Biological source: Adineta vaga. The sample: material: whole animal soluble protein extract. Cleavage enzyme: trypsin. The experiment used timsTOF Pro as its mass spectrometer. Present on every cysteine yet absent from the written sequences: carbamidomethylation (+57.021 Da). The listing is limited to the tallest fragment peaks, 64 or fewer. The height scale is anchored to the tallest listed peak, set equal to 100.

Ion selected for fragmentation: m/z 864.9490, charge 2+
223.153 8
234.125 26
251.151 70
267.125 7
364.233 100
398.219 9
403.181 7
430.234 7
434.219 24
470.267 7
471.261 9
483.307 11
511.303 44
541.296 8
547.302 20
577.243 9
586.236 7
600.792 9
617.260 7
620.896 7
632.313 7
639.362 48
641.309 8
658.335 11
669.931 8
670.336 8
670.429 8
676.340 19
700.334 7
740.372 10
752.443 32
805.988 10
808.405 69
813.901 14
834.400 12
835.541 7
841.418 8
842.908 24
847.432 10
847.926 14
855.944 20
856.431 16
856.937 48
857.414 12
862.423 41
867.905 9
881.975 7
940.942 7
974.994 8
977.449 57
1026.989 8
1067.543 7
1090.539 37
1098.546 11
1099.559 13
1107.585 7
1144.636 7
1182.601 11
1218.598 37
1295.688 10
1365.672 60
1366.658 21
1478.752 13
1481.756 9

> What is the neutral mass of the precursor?
Subtract 1.00728 from the m/z and multiply the result by 2: 1727.883 Da.

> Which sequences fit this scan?
LHLFQLDWELMQR
How sure: secure
Other contenders: none

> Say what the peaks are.
- y3 +MQR, 434.219
- y4 +L, 547.302
- y5 +E, 676.340
- y6 +W, 862.423
- y7 +D, 977.449
- y8 +L, 1090.539
- y9 +Q, 1218.598
- y10 +F, 1365.672
- y11 +L, 1478.752
- y12++ +H, 808.405
- b2 +LH, 251.151
- b3 +L, 364.233
- b4 +F, 511.303
- b5 +Q, 639.362
- b6 +L, 752.443
- b9 +DWE, 1182.601
- b10 +L, 1295.688
- y5-H2O, 658.335
- y9-H2O++, 600.792
- a2, 223.153
- a4, 483.307
- precursor-H2O++, 855.944
- precursor-NH3++, 856.431
- internal HLF, 398.219

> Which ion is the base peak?
m/z 364.233 corresponds to b3, i.e. the first 3 residues (LHL), charge 1+.